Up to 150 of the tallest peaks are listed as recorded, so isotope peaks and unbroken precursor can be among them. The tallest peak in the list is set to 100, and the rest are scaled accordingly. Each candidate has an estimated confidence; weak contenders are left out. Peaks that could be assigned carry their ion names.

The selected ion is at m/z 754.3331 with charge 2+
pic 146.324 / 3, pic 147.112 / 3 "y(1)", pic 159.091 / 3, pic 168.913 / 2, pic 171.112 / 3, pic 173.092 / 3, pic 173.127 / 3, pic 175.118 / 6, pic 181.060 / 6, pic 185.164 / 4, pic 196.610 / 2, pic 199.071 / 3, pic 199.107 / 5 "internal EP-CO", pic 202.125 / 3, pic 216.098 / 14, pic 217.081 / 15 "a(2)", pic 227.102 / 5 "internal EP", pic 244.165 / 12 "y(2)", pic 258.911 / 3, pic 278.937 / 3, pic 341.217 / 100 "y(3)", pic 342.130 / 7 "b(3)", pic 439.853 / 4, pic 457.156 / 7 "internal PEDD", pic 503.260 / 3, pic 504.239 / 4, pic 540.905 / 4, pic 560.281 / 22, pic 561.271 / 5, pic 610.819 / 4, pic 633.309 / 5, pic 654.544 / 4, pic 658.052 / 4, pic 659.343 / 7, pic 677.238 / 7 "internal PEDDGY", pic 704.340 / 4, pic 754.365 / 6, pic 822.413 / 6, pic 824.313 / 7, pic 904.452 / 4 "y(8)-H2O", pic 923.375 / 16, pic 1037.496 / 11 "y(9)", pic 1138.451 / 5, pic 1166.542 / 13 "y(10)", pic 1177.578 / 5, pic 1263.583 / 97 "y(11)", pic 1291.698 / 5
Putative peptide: DEPEDDGYFVPPK, near certain, 99%
PTMs: none
Elemental formula: C68H94N14O25
Precursor mass error: +0.1 ppm
Explained intensity: 61%
Organism: Homo sapiens
Neutral mass: 1506.652 Da

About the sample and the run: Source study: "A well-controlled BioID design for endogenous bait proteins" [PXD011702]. Organism: Homo sapiens. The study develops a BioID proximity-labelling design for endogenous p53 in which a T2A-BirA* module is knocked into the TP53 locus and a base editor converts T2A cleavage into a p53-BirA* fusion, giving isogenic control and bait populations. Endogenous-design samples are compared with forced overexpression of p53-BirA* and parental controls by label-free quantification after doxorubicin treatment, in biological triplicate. Experimental condition: strain: HCT116; material: cells; treatment: doxorubicin and biotin; dose: doxorubicin 1 µM; biotin 50 µM; time: 24 h; medium: McCoy's 5A with dialyzed FBS; extract: streptavidin enrichment of biotinylated proteins. The peptides result from digestion with trypsin. Spectra were acquired on Q Exactive. Fragment peaks have been charge-reduced to 1+ wherever their charge could be determined.